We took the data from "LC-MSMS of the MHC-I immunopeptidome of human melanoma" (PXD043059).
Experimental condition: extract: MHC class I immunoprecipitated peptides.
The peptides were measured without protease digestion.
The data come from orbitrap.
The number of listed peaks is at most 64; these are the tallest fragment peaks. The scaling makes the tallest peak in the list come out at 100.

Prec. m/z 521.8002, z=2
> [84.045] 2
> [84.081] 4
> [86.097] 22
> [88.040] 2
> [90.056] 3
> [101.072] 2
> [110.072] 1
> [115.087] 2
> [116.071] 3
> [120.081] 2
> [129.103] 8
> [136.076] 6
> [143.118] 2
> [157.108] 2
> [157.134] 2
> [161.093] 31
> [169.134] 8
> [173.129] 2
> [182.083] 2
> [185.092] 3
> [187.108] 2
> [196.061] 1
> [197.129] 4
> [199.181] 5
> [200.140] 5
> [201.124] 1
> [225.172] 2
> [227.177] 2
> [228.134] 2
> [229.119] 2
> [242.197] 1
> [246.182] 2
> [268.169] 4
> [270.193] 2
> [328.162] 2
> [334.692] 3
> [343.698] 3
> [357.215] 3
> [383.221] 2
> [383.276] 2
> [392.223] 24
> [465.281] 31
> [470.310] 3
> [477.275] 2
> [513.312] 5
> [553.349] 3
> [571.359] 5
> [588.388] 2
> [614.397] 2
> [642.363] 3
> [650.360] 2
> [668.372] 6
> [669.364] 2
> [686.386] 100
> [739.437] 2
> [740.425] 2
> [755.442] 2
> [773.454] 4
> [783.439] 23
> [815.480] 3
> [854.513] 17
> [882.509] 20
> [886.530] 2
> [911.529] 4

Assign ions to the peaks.
90.06 (y(1) +A), 161.09 (y(2) +A), 357.22 (y(4) +PV), 270.19 (b(2) +RL), 383.28 (b(3) +L), 470.31 (b(4) +S), 571.36 (b(5) +T), 686.39 (b(6) +D), 343.70 (b(6) 2+), 783.44 (b(7) +P), 392.22 (b(7) 2+), 882.51 (b(8) +V), 477.28 (b(9) 2+ +A), 553.35 (b(5)-H2O), 668.37 (b(6)-H2O), 669.36 (b(6)-NH3), 334.69 (b(6)-H2O 2+), 383.22 (b(7)-H2O 2+), 242.20 (a(2)), 755.44 (a(7)), 854.51 (a(8)), 169.13 (PV-CO internal), 173.13 (LS-CO internal), 197.13 (PV internal), 199.18 (LL-CO internal), 201.12 (LS internal), 227.18 (LL internal), 86.10 (imm. L/I), 88.04 (imm. D)

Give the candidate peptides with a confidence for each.
#1 RLLSTDPVAA [very high, 99%]

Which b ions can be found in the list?
b2, b3, b4, b5, b6, b7, b8 and b9.

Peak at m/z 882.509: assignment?
That's b(8) at m/z 882.509, in other words the first 8 residues (RLLSTDPV), charge 1+.

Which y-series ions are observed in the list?
y1, y2 and y4.